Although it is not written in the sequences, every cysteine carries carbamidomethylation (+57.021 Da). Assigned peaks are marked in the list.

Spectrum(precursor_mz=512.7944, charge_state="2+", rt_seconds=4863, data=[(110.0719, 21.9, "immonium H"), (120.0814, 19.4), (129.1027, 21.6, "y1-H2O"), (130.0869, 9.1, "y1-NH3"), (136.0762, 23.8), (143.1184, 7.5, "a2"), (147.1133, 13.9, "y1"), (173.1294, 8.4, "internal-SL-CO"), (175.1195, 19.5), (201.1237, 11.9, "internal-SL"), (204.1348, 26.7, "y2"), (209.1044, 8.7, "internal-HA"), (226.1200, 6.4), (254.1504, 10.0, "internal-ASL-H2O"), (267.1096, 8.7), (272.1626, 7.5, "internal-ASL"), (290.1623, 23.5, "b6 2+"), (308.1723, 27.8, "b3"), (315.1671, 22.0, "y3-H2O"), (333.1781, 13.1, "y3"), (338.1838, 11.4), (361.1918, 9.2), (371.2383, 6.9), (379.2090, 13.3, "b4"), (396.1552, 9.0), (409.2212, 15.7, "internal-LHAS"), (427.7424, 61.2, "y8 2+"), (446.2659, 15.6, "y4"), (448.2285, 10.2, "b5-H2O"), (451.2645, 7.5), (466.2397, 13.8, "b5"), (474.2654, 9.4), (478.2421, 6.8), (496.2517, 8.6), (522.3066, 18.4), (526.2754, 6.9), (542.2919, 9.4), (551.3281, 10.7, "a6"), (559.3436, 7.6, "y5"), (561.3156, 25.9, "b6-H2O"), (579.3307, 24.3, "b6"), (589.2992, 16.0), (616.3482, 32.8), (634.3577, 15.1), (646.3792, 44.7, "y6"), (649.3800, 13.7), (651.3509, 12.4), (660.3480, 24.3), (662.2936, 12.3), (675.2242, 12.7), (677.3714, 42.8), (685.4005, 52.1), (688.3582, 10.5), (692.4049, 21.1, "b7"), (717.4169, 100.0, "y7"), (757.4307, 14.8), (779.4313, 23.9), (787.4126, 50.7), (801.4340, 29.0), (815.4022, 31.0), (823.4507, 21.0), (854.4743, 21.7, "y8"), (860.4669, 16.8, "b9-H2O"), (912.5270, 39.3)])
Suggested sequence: GLHASLLEGK, probability 99%
PTMs: none
Precursor error: +2.9 ppm
Explained intensity: 50%
Bond coverage: 8 of 9
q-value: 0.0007
Observed mass: 1023.574 Da
Peptide ends: one end was not made by the enzyme

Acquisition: The study's record names Homo sapiens and Toxoplasma gondii RH. The protease used was trypsin. What were the spectra measured on? Q Exactive HF.